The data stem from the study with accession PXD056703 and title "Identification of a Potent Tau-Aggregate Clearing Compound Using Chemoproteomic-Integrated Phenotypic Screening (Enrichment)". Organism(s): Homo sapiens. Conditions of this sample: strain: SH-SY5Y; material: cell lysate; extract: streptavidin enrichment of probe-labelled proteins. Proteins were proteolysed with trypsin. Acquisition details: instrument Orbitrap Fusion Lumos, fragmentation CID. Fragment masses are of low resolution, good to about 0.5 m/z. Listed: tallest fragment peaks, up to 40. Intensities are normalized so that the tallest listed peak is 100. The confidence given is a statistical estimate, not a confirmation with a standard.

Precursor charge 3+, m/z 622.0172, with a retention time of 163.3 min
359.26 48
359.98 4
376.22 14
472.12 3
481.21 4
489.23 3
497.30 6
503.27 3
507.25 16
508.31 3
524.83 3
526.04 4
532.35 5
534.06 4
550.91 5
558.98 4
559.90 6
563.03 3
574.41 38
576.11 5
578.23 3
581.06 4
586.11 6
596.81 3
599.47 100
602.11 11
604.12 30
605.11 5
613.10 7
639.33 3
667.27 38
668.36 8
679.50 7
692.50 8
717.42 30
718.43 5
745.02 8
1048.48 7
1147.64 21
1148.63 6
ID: YGFLWPGLNVPLMK(tmt)
Assignment confidence: 99%
Modifications: a TMT 6/10/11-plex tag on K14; Calculated mass: 1863.0320 Da; Precursor error: -1.2 ppm; Explained intensity: 76%; Protein match: Small ribosomal subunit protein uS5m (MRPS5, P82675); Position in protein: 137-150; Protein's organism: Homo sapiens; Neutral mass: 1863.030 Da
Ion assignments: 359.26 = y4(2+) or y1-NH3; 376.22 = y1; 481.21 = b4; 489.23 = y2-H2O; 507.25 = y2; 508.31 = y2 iso1; 524.83 = b9(2+); 550.91 = y8(2+); 574.41 = b10(2+); 599.47 = y9(2+); 639.33 = a5; 667.27 = b5; 668.36 = b5 iso1; 679.50 = b12(2+); 692.50 = y10(2+); 717.42 = y4; 718.43 = y4 iso1; 745.02 = b13(2+); 1048.48 = b9; 1147.64 = b10; 1148.63 = b10 iso1